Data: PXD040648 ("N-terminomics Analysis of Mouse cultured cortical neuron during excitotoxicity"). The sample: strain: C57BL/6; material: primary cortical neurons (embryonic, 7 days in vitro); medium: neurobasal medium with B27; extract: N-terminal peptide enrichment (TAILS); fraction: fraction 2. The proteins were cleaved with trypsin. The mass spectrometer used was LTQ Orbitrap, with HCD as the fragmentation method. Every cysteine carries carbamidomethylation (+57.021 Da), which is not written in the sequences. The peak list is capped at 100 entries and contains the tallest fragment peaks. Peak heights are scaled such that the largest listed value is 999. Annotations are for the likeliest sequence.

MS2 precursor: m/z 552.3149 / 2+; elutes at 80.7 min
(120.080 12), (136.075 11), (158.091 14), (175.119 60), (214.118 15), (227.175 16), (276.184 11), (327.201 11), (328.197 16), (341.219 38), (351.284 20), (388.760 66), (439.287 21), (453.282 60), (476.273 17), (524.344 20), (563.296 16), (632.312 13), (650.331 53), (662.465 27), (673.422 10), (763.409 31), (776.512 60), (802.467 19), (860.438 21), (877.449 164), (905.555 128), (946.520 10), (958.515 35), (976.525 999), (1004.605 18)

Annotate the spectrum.
| m/z | ion |
|---|---|
| 175.119 | y1 |
| 563.296 | y5 |
| 650.331 | y6 |
| 763.409 | y7 |
| 877.449 | y8 |
| 976.525 | y9 |
| 227.175 | b2 |
| 341.219 | b3 |
| 158.091 | y1-NH3 |
| 328.197 | y3-NH3 |
| 632.312 | y6-H2O |
| 860.438 | y8-NH3 |
| 958.515 | y9-H2O |
| 214.118 | int VN |
| 327.201 | int VNI |

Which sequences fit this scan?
{"(me2)-VVNISSMLGR": 0.90}

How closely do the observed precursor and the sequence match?
Error in ppm: -1.5 (calculated m/z 552.3157).

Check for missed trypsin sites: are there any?
Missed sites: 0.

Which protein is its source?
D-beta-hydroxybutyrate dehydrogenase, mitochondrial (Bdh1, Q80XN0), residues 190 to 199.

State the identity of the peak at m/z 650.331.
Identity of m/z 650.331: y6 - the last 6 residues (SSMLGR), charge 1+.